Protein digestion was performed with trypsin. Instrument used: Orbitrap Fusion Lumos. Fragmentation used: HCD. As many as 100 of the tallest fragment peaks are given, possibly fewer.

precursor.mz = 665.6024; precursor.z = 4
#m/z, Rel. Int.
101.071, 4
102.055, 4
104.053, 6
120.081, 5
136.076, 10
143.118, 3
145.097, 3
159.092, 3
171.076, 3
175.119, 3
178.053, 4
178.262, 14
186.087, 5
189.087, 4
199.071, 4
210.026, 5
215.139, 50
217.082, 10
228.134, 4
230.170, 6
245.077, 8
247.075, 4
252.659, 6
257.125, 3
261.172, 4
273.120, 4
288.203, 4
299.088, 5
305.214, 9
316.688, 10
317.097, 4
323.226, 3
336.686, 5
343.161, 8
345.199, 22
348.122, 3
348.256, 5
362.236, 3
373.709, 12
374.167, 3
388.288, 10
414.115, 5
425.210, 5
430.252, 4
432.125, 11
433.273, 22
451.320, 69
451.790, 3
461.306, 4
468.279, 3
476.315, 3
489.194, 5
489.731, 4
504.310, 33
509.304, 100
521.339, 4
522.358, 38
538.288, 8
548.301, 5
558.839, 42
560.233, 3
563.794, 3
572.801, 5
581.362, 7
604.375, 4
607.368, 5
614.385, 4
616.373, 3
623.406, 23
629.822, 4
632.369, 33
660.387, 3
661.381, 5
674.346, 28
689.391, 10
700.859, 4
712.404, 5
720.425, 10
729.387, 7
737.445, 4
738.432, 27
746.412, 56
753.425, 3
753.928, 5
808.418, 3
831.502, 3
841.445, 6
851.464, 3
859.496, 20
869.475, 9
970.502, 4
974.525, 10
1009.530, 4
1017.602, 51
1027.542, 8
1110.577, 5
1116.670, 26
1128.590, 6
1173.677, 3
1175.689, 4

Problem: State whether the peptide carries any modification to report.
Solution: Yes, the peptide bears a TMTpro tag on the N-terminus and a TMTpro tag on K22.

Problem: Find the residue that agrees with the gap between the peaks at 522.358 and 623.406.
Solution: Here the gap is 101.048, a match for threonine (T) with its residue mass of 101.048.

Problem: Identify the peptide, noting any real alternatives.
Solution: [TMTpro]-GAAQGGLDTSNAALTGTMDTAK[TMTpro] [very strong, 99%]

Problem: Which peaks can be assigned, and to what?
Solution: 101.071 [imm(Q)], 104.053 [imm(M)], 228.134 [internal GGL], 257.125 [internal AQG], 273.120 [internal SNA], 305.214 [cleaved tag], 343.161 [internal GGLD], 348.122 [internal TMD], 362.236 [b1], 374.167 [internal TSNA], 433.273 [b2], 451.320 [y1], 476.315 [a3], 504.310 [b3], 522.358 [y2], 604.375 [a4], 623.406 [y3], 632.369 [b4], 689.391 [b5], 720.425 [y4-H2O], 729.387 [b6-NH3], 738.432 [y4], 746.412 [b6], 831.502 [a7], 851.464 [y5-H2O], 859.496 [b7], 869.475 [y5], 974.525 [b8], 1009.530 [y7-H2O], 1027.542 [y7], 1110.577 [y8-H2O], 1128.590 [y8]